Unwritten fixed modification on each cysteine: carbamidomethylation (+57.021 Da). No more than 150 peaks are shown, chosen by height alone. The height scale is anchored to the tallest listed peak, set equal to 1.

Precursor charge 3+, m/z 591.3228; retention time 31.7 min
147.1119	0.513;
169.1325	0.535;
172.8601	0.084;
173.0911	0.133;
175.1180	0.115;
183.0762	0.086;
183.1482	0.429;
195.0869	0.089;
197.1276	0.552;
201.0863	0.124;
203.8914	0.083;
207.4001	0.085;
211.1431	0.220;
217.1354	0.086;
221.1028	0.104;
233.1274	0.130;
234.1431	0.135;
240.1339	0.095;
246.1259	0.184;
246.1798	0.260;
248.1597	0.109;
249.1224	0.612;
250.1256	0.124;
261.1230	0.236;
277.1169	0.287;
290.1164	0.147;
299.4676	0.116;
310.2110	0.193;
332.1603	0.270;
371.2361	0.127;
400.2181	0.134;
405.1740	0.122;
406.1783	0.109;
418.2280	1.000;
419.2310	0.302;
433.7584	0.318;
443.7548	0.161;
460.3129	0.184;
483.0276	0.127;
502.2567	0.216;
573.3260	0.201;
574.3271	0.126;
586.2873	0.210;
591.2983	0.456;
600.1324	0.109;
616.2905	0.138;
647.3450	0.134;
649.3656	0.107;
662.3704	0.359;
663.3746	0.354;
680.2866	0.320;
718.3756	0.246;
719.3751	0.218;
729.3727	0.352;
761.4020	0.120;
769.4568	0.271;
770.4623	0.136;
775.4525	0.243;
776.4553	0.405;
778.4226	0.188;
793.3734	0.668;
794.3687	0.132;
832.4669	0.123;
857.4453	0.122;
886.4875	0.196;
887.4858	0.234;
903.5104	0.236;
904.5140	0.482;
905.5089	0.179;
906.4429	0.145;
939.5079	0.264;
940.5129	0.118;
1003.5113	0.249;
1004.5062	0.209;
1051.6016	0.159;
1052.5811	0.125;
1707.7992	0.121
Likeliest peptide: PVIKPYAPILM(ox)DPSSK
Confidence: high
Modified residues: oxidation on M11
Molecular formula: C82H134N18O23S
Calculated mass: 1770.9590 Da
Explained intensity: 44%
Bonds covered: 9 of 15
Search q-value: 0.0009
Protein match: Branched-chain-amino-acid aminotransferase (Fjoh_4770, A5FAK5)
Organism: Flavobacterium johnsoniae
Assignments: y1 = 147.1119 | a2 = 169.1325 | b2 = 197.1276 | b4-NH3(2+) = 211.1431 | y2 = 234.1431 | b3 = 310.2110 | PYA internal = 332.1603 | y4-H2O = 400.2181 | y4 = 418.2280 | y4 13C = 419.2310 | b8(2+) = 433.7584 | y9(2+) = 502.2567 | PILM(ox)D internal = 586.2873 | y6-CH4SO = 616.2905 | y6 = 680.2866 | y7-CH4SO = 729.3727 | b14-NH3(2+) = 761.4020 | b7 = 769.4568 | b7 13C = 770.4623 | y7 = 793.3734 | parent(2+) = 886.4875 | y9-CH4SO = 939.5079 | y9-CH4SO 13C = 940.5129 | y9 = 1003.5113 | y9 13C = 1004.5062

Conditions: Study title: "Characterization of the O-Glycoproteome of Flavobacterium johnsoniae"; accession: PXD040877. Sample: Flavobacterium johnsoniae UW101. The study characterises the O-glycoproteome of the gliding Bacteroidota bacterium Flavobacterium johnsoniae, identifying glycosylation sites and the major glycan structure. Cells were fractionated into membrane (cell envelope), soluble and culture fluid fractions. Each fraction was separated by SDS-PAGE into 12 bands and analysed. Recorded for this sample: strain: UW101; material: soluble fraction; extract: SDS-PAGE gel bands, trypsin digest. Digest: trypsin. Instrument used: Orbitrap Fusion Lumos.